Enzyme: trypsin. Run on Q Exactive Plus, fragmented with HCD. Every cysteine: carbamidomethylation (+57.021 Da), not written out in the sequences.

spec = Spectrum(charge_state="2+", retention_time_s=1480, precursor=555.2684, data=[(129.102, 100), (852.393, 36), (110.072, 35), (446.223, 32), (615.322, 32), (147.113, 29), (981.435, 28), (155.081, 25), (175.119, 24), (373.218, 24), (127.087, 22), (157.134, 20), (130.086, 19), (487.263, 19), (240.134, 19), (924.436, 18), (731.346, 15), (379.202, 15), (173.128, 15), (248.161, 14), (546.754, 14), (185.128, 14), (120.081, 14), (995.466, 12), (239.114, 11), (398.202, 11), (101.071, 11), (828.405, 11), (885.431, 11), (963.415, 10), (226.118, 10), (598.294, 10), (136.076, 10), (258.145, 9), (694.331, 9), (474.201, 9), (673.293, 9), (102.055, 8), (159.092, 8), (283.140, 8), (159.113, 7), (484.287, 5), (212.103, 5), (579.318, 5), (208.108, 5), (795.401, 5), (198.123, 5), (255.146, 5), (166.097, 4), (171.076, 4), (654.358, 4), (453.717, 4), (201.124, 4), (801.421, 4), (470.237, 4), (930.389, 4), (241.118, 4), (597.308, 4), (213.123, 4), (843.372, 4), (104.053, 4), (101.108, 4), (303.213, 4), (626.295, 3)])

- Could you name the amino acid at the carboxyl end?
  Lysine, symbol K.

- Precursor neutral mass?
  Mass (neutral) 1108.522 Da, computed as (m/z − 1.00728) × 2.

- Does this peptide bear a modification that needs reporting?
  No, none.

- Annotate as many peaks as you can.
  101.108,a1
102.055,Imm-E
104.053,Imm-M
129.102,y1-H2O
130.086,y1-NH3
147.113,y1
159.092,Imm-W
240.134,b2-H2O
241.118,b2-NH3
248.161,y2
258.145,b2
379.202,y3
398.202,b4-H2O
474.201,internal ESAW
546.754,precursor-NH3++
694.331,y5
852.393,y7
963.415,b8
981.435,y8

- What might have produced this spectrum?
  KESAWEMTK - firm, 99%

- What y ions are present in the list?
  y1, y2, y3, y5, y7 and y8.

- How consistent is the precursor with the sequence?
  From the calculated m/z, 555.2684, an error of 0.0 ppm follows.